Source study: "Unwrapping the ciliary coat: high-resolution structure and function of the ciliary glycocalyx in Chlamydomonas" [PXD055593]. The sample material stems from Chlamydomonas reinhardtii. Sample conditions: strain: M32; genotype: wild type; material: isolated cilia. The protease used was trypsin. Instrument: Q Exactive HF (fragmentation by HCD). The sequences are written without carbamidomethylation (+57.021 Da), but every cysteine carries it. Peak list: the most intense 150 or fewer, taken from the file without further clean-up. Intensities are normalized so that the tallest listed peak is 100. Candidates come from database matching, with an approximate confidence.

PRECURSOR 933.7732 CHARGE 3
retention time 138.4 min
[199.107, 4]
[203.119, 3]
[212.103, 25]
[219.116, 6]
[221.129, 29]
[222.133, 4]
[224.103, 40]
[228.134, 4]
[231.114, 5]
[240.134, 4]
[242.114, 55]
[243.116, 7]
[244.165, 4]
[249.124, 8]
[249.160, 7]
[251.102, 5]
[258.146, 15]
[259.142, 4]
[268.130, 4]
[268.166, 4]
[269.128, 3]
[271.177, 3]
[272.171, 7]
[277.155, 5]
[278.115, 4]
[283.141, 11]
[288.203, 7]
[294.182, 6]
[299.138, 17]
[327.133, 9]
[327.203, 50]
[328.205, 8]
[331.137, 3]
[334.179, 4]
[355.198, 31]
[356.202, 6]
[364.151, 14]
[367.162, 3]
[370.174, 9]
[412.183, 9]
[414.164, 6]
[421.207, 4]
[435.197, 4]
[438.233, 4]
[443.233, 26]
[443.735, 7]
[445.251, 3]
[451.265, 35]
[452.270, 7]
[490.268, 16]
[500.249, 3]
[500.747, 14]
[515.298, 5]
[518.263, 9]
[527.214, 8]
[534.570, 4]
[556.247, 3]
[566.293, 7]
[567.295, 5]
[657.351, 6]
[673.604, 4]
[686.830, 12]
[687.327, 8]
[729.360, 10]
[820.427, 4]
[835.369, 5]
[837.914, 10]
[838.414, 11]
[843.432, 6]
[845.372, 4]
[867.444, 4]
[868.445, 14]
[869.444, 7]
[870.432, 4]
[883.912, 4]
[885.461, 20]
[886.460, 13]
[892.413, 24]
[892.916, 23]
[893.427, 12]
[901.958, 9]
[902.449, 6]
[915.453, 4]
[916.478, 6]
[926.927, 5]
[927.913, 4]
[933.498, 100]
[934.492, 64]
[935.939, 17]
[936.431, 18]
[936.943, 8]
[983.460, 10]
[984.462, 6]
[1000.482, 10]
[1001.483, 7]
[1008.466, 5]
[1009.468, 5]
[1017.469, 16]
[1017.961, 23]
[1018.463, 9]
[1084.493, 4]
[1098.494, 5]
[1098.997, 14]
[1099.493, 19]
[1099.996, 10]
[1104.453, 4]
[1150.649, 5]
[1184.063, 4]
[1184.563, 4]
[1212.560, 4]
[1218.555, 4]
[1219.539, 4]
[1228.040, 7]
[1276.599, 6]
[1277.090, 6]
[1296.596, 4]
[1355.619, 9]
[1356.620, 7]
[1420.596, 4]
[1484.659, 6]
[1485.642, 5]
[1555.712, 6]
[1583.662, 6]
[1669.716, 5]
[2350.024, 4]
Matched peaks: 221.129 is a2, 222.133 is a2 iso1, 224.103 is int. PSG-H2O, 231.114 is b2-H2O, 240.134 is int. SGL-H2O, 242.114 is int. PSG, 243.116 is int. PSG iso1, 249.124 is b2, 258.146 is int. SGL, 271.177 is y2-NH3, 283.141 is int. PNA, 288.203 is y2, 334.179 is int. GLY, 355.198 is int. PSGL, 356.202 is int. PSGL iso1, 370.174 is int. SPNA, 412.183 is int. PNAE, 414.164 is int. YYS, 421.207 is int. SGLY, 435.197 is int. DYR, 443.233 is y6(2+), 443.735 is y6(2+) iso1, 451.265 is y3, 452.270 is y3 iso1, 500.747 is y7(2+), 518.263 is int. PSGLY, 566.293 is y4, 567.295 is y4 iso1, 686.830 is y11(2+), 687.327 is y11(2+) iso1, 835.369 is y14-NH3(2+), 867.444 is y6-H2O, 883.912 is y15-NH3(2+), 885.461 is y6, 886.460 is y6 iso1, 892.413 is y15(2+), 892.916 is y15(2+) iso1, 926.927 is y16-H2O(2+), 935.939 is y16(2+), 983.460 is y7-NH3, 984.462 is y7-NH3 iso1, 1000.482 is y7, 1001.483 is y7 iso1, 1008.466 is y17-H2O(2+), 1017.469 is y17(2+), 1098.494 is y8-NH3, 1098.997 is y18(2+), 1099.493 is y18(2+) iso1, 1099.996 is y18(2+) iso2, 1184.063 is y20(2+), 1184.563 is y20(2+) iso1, 1218.555 is y21-H2O(2+), 1355.619 is y11-NH3, 1356.620 is y11-NH3 iso1, 1484.659 is b14, 1555.712 is y13-NH3
Peptide call: FTPSGLYYSPNAEGSLDDYRDYIR (0.99)
Mods: none | Elemental formula: C126H179N31O42 | Monoisotopic mass: 2798.2824 Da | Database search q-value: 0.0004 | From protein: AAA+ ATPase domain-containing protein (CHLRE_14g627576v5, A0A2K3CYE9) | Protein's organism: Chlamydomonas reinhardtii | Neutral mass: 2798.298 Da | Order taken from the database: F1-T2, P3-S4, G5-L6, P10-E13, S15-D17, Y19-R20, I23-R24